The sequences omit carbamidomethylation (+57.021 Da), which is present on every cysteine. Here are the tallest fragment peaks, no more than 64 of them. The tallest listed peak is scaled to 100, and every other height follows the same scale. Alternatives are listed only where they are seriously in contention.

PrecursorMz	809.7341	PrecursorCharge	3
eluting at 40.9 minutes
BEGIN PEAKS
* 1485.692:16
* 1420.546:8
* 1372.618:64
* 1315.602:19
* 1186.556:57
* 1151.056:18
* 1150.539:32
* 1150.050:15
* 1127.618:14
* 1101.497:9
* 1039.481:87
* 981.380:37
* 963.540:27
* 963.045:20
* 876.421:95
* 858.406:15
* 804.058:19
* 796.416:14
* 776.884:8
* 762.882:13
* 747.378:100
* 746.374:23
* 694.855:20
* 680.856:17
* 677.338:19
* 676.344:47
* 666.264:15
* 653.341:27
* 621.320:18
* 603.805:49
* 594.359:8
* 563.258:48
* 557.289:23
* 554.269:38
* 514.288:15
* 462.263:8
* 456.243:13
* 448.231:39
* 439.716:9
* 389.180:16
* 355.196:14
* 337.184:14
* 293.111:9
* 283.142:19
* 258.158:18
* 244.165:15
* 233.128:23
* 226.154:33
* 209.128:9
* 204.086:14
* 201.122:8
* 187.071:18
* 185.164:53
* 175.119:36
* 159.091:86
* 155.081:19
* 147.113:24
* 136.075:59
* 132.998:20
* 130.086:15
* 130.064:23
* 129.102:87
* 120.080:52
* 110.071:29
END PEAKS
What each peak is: y1 +R (175.119), y3 +CL (448.231), y4 +D (563.258), y5 +L (676.344), y6 +A (747.378), y7 +E (876.421), y8 +Y (1039.481), y9 +F (1186.556), y10 +E (1315.602), y11 +G (1372.618), y12 +L (1485.692), y19++ (1150.050), b2 +KP (226.154), b3 +E (355.196), b4 +T (456.243), b5 +T (557.289), b11++ (621.320), b12++ +F (694.855), y7-H2O (858.406), b2-NH3 (209.128), b3-H2O (337.184), b7-H2O (796.416), prec-NH3+++ (804.058), internal-GE (187.071), internal-YE (293.111), immonium F (120.080), immonium Y (136.075)
Sequence: KPETTKEQLGEFYEALDCLR
Confidence: 0.99
Competing matches: none in contention
Molecular formula: C106H167N27O36S
Monoisotopic mass: 2426.1788 Da
Precursor mass error: +0.7 ppm
Explained intensity: 52%
Backbone bonds with an ion: 16 of 19
Protein match: Alpha-1-acid glycoprotein 1 (ORM1, P02763)

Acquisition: The material is from Homo sapiens. Conditions of this sample: material: urine; clinical group: healthy; extract: protein fraction (ultrafiltration retentate, digested); fraction: fraction 7-9; method: LC-MS/MS, Q Exactive. Spectra were acquired by HCD fragmentation.